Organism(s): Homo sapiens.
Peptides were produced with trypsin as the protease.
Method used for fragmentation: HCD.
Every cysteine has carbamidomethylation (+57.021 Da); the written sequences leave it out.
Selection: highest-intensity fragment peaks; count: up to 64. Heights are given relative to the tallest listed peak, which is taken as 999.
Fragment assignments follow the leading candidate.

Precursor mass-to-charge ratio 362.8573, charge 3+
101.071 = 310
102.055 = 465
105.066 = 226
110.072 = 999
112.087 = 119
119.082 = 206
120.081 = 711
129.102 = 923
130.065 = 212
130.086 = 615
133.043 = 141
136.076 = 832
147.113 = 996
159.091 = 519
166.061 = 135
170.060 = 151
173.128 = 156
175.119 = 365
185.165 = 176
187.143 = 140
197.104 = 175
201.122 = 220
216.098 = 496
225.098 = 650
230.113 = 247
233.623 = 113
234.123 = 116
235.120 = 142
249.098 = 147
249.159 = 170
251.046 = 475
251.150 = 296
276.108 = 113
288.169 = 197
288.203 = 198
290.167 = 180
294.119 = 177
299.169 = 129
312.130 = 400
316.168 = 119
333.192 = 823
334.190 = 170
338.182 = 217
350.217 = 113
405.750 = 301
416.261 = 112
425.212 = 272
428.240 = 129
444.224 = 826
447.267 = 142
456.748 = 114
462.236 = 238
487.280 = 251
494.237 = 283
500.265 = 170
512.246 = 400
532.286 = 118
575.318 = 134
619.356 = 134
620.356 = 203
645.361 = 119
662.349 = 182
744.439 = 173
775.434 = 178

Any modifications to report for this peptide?
The answer is no.

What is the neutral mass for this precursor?
By the relation M = (m/z − 1.00728) × 3, M is 1085.550 Da.

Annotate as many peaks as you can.
110.072 is Imm-H, 147.113 is y1, 129.102 is y1-H2O, 444.224 is y3-H2O, 333.192 is y2, 130.086 is y1-NH3, 159.091 is Imm-W, 102.055 is Imm-E, 312.130 is b3, 512.246 is b5, 494.237 is b5-H2O, 425.212 is b4, 462.236 is y3, 338.182 is SHL internal, 662.349 is y5, 775.434 is y6, 294.119 is b3-H2O, 500.265 is y8++, 575.318 is y4, 316.168 is y2-NH3, 456.748 is y7++

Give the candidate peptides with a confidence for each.
SSHLSLEWK
Confidence: near certain, 99%